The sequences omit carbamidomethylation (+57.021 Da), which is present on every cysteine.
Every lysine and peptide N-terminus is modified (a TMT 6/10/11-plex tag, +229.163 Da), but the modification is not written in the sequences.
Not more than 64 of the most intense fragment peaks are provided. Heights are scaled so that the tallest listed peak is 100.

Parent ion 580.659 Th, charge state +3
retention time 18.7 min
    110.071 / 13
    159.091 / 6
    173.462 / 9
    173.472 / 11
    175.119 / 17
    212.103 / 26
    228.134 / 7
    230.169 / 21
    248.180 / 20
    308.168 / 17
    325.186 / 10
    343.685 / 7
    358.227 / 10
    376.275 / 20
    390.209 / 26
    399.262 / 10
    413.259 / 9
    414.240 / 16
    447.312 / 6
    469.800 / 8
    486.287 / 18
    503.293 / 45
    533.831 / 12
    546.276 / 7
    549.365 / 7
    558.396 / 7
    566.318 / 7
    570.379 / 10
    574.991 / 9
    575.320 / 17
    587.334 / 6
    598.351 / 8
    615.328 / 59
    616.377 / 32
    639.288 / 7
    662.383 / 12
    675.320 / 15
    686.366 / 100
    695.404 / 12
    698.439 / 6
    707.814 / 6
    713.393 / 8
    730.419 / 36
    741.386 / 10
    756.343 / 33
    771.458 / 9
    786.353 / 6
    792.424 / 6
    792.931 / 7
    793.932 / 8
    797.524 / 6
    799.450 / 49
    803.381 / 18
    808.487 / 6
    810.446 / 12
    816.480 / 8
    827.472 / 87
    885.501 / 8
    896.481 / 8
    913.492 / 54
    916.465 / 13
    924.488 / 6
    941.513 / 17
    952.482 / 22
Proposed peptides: {"QQEALNPNIITNR": "99%"}
Mods: only the fixed ones; Calculated monoisotopic mass: 1738.9529 Da; Bonds covered: 11 of 12; Protein match: Circumsporozoite protein (CTHT_0017850, G0S2N3); Species: Chaetomium thermophilum; Measured neutral mass: 1738.955 Da
Ions assigned:
    110.071 / 13 (?)
    159.091 / 6 (?)
    173.462 / 9 (?)
    173.472 / 11 (?)
    175.119 / 17 (y1)
    212.103 / 26 (int. NP)
    228.134 / 7 (int. LN)
    230.169 / 21 (whole tag)
    248.180 / 20 (?)
    308.168 / 17 (?)
    325.186 / 10 (int. LNP)
    343.685 / 7 (?)
    358.227 / 10 (b1)
    376.275 / 20 (?)
    390.209 / 26 (y3)
    399.262 / 10 (?)
    413.259 / 9 (?)
    414.240 / 16 (y7²⁺)
    447.312 / 6 (?)
    469.800 / 8 (?)
    486.287 / 18 (b2)
    503.293 / 45 (y4)
    533.831 / 12 (?)
    546.276 / 7 (?)
    549.365 / 7 (?)
    558.396 / 7 (?)
    566.318 / 7 (?)
    570.379 / 10 (?)
    574.991 / 9 (?)
    575.320 / 17 (?)
    587.334 / 6 (a3)
    598.351 / 8 (?)
    615.328 / 59 (b3)
    616.377 / 32 (y5)
    639.288 / 7 (?)
    662.383 / 12 (?)
    675.320 / 15 (?)
    686.366 / 100 (b4)
    695.404 / 12 (?)
    698.439 / 6 (?)
    707.814 / 6 (?)
    713.393 / 8 (y6-NH3)
    730.419 / 36 (y6)
    741.386 / 10 (?)
    756.343 / 33 (?)
    771.458 / 9 (a5)
    786.353 / 6 (?)
    792.424 / 6 (?)
    792.931 / 7 (?)
    793.932 / 8 (?)
    797.524 / 6 (?)
    799.450 / 49 (b5)
    803.381 / 18 (?)
    808.487 / 6 (?)
    810.446 / 12 (y7-NH3)
    816.480 / 8 (?)
    827.472 / 87 (y7)
    885.501 / 8 (a6)
    896.481 / 8 (?)
    913.492 / 54 (b6)
    916.465 / 13 (?)
    924.488 / 6 (y8-NH3)
    941.513 / 17 (y8)
    952.482 / 22 (?)

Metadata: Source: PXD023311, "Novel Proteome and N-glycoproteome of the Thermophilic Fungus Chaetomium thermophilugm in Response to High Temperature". Biological source: Thermochaetoides thermophila. Protein digestion was performed with trypsin. Instrument and fragmentation method: Q Exactive Plus, HCD.